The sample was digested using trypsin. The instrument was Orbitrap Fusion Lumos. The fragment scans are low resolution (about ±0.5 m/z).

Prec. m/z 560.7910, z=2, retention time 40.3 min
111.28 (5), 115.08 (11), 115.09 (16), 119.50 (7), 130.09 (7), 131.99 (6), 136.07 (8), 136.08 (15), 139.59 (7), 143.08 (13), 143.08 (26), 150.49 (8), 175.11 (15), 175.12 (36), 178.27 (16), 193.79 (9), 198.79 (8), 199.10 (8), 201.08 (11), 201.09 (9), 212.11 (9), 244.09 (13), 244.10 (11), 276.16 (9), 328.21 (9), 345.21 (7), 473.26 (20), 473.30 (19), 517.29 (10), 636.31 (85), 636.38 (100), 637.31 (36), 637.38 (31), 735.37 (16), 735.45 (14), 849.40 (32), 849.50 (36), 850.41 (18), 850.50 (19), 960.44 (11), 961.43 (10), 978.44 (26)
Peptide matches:
1. AAENVYQAVR (very high)
Calculated mass: 1119.5673 Da; Precursor error: +0.2 ppm; Backbone bonds with an ion: 7 of 9; Observed mass: 1119.567 Da; Stretches of unproven order: A8-V9
Peaks accounted for: y5 at 636.38 | y7 at 849.50 | y1 at 175.12 | y5 isotope at 637.31 | y8 at 978.44 | b2 at 143.08 | y4 at 473.26 | y7 isotope at 850.41 | a2 at 115.09 | y6 at 735.37 | immonium Y at 136.08 | a3 at 244.09 | y8-H2O at 960.44 | y3-NH3 at 328.21 | y3 at 345.21